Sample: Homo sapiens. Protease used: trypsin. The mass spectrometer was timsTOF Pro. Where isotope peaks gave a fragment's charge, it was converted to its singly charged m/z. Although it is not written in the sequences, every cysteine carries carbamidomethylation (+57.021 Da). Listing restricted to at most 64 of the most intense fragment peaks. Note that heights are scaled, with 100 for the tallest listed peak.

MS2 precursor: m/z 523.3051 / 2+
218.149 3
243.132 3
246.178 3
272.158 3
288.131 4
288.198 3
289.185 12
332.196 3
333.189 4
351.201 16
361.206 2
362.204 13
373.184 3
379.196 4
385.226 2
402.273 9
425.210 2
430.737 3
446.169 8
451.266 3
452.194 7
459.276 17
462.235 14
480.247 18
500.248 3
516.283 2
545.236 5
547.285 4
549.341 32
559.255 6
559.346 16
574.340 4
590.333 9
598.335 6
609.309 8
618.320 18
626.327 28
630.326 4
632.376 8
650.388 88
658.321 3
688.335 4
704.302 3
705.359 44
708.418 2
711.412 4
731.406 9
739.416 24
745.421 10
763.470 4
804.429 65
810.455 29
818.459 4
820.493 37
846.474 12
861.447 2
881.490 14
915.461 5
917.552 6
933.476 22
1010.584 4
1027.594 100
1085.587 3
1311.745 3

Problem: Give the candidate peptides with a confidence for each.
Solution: QPGITFIAAK
Estimated confidence: 0.99

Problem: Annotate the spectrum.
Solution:
218.149,y2
289.185,y3
402.273,y4
549.341,y5
650.388,y6
763.470,y7
820.493,y8
917.552,y9
459.276,y9(2+)
272.158,y3-NH3
632.376,y6-H2O
379.196,b4-NH3
480.247,b5-NH3
626.327,b6-H2O
739.416,b7-H2O
810.455,b8-H2O
881.490,b9-H2O
332.196,FIA internal
362.204,ITF internal
516.283,PGITF internal

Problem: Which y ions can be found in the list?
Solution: y2, y3, y4, y5, y6, y7, y8 and y9.

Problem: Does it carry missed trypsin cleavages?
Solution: No site was missed.

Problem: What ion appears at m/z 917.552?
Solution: m/z 917.552 is assigned as y9, that is, the last 9 residues (PGITFIAAK), charge 1+.